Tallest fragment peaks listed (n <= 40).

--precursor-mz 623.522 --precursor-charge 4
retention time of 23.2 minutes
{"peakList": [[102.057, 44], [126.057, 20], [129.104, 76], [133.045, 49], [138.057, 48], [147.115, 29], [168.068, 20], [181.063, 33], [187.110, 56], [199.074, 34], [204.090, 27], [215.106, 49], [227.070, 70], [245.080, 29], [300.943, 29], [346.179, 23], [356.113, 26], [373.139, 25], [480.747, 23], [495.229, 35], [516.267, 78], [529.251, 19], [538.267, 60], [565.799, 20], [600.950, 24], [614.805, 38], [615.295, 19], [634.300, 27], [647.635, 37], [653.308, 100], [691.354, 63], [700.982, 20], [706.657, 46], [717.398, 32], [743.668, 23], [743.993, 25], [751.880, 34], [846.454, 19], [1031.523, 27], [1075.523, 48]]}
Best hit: EDEC(cam)GTC(cam)HGNGAKPGTEPVTC(cam)SK (90%)
Calculated monoisotopic mass: 2490.0210 Da; Matched intensity: 51%; Cleavages seen: 9 of 22; Source protein: Chaperone protein DnaJ (dnaJ, A0A2R7ZZS2); Residues: 152-174; Species: Carnobacterium divergens; Residues whose order the peaks leave open: E1-D2, T6-H8, G9-K13, P14-E17, P18-V19, T20-S22
Fragment annotation:
  147.12 y1
  495.23 y4
  691.35 y6
  346.18 y6++
  1075.52 y10
  538.27 y10++
  751.88 y15++
  634.30 y18+++
  653.31 y19+++
  706.66 y20+++
  245.08 b2
  129.10 y1-H2O
  227.07 b2-H2O
  356.11 b3-H2O
  102.06 a1
  133.05 imm. C(cam)

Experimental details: Conditions of this sample: material: bacterial cells; medium: meat simulation medium; time: exponential growth phase. enzyme=trypsin. Acquisition details: instrument Q Exactive HF-X, fragmentation HCD.